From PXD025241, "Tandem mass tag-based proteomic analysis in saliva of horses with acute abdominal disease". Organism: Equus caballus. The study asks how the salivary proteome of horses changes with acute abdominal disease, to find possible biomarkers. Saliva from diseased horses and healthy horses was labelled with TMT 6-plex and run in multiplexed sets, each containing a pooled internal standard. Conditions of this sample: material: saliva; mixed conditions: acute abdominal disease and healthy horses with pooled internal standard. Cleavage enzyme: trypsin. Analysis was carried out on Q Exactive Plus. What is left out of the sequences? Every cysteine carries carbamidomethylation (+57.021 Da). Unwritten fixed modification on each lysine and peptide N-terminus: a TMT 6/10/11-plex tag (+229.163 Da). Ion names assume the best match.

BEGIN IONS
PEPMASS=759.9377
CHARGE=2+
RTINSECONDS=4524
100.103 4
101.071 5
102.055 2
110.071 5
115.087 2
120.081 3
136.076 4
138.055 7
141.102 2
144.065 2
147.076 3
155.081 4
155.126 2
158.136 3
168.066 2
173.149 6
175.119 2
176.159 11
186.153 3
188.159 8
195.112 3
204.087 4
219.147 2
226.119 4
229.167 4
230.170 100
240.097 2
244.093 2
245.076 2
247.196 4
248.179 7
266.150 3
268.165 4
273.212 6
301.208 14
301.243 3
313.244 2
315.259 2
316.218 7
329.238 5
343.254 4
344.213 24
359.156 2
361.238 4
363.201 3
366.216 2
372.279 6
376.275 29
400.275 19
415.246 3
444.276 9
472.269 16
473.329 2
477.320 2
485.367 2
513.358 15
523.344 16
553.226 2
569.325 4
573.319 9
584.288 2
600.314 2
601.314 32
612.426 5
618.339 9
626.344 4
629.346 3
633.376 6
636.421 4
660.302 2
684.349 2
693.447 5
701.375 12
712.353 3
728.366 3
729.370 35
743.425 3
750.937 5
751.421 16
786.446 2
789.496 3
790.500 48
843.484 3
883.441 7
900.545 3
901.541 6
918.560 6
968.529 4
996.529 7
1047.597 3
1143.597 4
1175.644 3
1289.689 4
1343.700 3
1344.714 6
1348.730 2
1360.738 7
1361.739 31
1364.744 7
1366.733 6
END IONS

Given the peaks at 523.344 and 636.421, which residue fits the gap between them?
The residue mass of leucine or isoleucine (L/I) is 113.084, which matches the gap of 113.077.

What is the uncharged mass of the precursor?
In daltons, 1517.861, from (m/z − 1.00728) × 2.

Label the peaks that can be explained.
376.275 y1 +K | 523.344 y2 +F | 636.421 y3 +L | 693.447 y4 +G | 790.500 y5 +P | 918.560 y6 +Q | 1047.597 y7 +E | 344.213 b1 +N | 472.269 b2 +Q | 601.314 b3 +E | 729.370 b4 +Q | 883.441 b6 +PG | 996.529 b7 +L | 1143.597 b8 +F | 901.541 y6-NH3 | 584.288 b3-NH3 | 316.218 a1 | 444.276 a2 | 573.319 a3 | 701.375 a4 | 968.529 a7 | 750.937 precursor-H2O++ | 751.421 precursor-NH3++ | 268.165 internal PGL | 101.071 Imm-Q | 102.055 Imm-E | 120.081 Imm-F | 230.170 tag ion

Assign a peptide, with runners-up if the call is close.
NQEQPGLFK 99%

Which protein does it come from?
VWFD domain-containing protein (A0A3Q2HF40), residues 1432 to 1440.

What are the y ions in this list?
y1, y2, y3, y4, y5, y6 and y7.